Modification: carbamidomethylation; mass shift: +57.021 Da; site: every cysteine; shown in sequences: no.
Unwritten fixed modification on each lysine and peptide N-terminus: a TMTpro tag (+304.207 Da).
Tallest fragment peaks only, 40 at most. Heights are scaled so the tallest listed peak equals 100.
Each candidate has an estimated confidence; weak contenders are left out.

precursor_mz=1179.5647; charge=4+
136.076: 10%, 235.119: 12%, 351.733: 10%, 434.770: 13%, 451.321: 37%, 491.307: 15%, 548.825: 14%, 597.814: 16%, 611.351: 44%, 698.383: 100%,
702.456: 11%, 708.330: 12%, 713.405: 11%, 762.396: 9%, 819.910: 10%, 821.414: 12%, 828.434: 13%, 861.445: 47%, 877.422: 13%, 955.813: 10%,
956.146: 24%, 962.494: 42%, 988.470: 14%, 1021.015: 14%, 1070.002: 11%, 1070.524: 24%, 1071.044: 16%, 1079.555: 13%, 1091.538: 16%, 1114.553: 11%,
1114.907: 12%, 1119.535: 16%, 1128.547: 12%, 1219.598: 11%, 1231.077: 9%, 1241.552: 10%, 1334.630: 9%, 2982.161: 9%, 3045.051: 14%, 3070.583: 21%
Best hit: IRQPS(ph)IDLTDDDQTSSVPHSAISDIMSSDQETYSCK - 0.99
Modified residues: phosphorylation on S5; Molecular formula: C181[13C]14H315N48[15N]4O76PS2; Bond coverage: 16 of 35; Taxon: Mus musculus; Observed mass: 4714.230 Da; Residues whose order the peaks leave open: I1-Q3, P4-D7, L8-D10, Q13-V17, P18-S20, A21-D24, I25-S28
Identified fragments:
136.076: 10% = imm. Y, 235.119: 12% = PH internal, 351.733: 10% = b3²⁺, 434.770: 13% = b5-H3PO4²⁺, 451.321: 37% = y1, 491.307: 15% = b6-H3PO4²⁺, 548.825: 14% = b7-H3PO4²⁺, 597.814: 16% = b7²⁺, 611.351: 44% = y2, 698.383: 100% = y3,
702.456: 11% = b3, 708.330: 12% = ?, 713.405: 11% = b10-H3PO4²⁺, 762.396: 9% = b10²⁺, 819.910: 10% = b11²⁺, 821.414: 12% = ?, 828.434: 13% = b12-H3PO4²⁺, 861.445: 47% = y4, 877.422: 13% = b12²⁺, 955.813: 10% = ?,
956.146: 24% = ?, 962.494: 42% = y5, 988.470: 14% = b24³⁺, 1021.015: 14% = ?, 1070.002: 11% = y16²⁺, 1070.524: 24% = ?, 1071.044: 16% = ?, 1079.555: 13% = b17-H3PO4²⁺, 1091.538: 16% = y6, 1114.553: 11% = ?,
1114.907: 12% = ?, 1119.535: 16% = b17-H2O²⁺, 1128.547: 12% = b17²⁺, 1219.598: 11% = y7, 1231.077: 9% = ?, 1241.552: 10% = ?, 1334.630: 9% = y8, 2982.161: 9% = ?, 3045.051: 14% = ?, 3070.583: 21% = ?

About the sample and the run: Source organism: Mus musculus. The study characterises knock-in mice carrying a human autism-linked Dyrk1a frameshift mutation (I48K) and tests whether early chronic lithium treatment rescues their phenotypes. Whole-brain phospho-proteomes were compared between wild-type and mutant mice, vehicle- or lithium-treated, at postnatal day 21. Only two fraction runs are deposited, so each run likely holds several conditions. Protease used: trypsin. Acquisition: HCD on Orbitrap Fusion.